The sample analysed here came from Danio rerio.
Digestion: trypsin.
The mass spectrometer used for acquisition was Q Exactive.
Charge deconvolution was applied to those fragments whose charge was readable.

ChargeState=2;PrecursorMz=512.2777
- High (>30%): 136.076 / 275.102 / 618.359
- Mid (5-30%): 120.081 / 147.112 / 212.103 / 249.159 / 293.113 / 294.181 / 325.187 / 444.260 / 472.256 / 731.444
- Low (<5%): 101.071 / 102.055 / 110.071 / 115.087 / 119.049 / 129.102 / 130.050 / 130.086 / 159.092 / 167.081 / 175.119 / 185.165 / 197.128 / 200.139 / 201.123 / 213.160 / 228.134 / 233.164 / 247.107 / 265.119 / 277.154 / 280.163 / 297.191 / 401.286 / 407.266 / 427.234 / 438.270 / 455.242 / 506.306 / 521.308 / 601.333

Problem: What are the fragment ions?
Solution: y1 147.112, y2 294.181, y3 407.266, y4 521.308, y5 618.359, y6 731.444, b1 130.050, b2 293.113, y1-H2O 129.102, y1-NH3 130.086, y2-NH3 277.154, y5-NH3 601.333, b2-H2O 275.102, a1 102.055, a2 265.119, internal NL-CO 200.139, internal PN 212.103, internal NL 228.134, internal LPN 325.187, internal LPNL 438.270, internal PNLF 472.256, imm F 120.081, imm Y 136.076

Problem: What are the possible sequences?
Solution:
* [+42.0106]-SYLPNLFK	99%